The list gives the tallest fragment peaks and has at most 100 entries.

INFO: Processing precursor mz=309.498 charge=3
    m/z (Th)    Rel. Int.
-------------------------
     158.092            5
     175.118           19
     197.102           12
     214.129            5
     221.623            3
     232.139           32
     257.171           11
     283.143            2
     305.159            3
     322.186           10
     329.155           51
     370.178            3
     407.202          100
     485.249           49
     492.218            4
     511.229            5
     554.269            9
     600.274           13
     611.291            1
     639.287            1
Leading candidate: IGRN[+0.9840]YFR
Certainty: firm, 99%
Mods: deamidation on N4
Molecular formula: C42H63N13O11
Backbone bonds with an ion: 5 of 6
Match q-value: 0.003
Neutral mass: 925.472 Da
Residues whose order the peaks leave open: G2-R3
Peak assignments: y6(2+) = 407.202 | int GRN[+0.9840] = 329.155 | y3 = 485.249 | y1 = 175.118 | y4 = 600.274 | y2 = 322.186 | int GR = 214.129 | y1-17 = 158.092 | int GRN[+0.9840]Y = 492.218 | y5-17(2+) = 370.178 | y2-17 = 305.159 | b4(2+) = 221.623

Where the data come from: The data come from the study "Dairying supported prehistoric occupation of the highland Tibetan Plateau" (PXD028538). Digestion enzyme: trypsin. MS used: Q Exactive.